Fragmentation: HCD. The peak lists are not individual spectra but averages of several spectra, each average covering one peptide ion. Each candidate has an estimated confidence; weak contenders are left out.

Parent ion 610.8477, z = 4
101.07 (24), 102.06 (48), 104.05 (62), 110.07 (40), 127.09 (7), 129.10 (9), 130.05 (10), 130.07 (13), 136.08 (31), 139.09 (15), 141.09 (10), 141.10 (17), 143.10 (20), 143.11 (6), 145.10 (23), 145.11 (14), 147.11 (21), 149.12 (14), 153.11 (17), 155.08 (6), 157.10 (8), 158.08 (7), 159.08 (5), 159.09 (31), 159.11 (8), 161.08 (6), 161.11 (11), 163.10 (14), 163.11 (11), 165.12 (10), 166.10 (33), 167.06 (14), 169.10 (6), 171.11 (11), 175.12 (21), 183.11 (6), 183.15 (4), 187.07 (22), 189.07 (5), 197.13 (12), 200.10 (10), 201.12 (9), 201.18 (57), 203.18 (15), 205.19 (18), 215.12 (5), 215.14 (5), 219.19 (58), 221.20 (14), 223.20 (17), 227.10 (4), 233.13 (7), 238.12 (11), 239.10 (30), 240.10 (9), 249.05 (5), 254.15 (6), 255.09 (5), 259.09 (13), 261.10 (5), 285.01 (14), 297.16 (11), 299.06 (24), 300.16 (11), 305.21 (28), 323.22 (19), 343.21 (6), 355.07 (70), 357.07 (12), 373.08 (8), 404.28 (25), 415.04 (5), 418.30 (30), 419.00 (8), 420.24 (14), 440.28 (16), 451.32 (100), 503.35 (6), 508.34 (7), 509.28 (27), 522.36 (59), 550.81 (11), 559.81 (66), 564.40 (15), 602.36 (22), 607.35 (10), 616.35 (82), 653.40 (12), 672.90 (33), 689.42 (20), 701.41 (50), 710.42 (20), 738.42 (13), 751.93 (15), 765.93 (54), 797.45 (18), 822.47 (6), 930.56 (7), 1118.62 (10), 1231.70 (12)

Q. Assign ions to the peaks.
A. 451.32: y1+ +K[iTRAQ8plex], 522.36: y2+ +A, 653.40: y3+ +M, 710.42: y4+ +G, 797.45: y5+ +S, 404.28: b1+ +[iTRAQ8plex]-V, 509.28: b7++, 1118.62: b8+ +T, 559.81: b8++, 1231.70: b9+ +I, 616.35: b9++, 672.90: b10++ +I, 701.41: b11++ +G, 765.93: b12++ +E, 822.47: b13++ +L, 550.81: b8-H2O++, 607.35: b9-H2O++, 300.16: int. IGE, 102.06: immonium E, 104.05: immonium M, 305.21: cleaved tag

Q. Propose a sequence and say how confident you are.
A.
1) [iTRAQ8plex]-VSRPSADTIIGELSGMAK[iTRAQ8plex] - 99%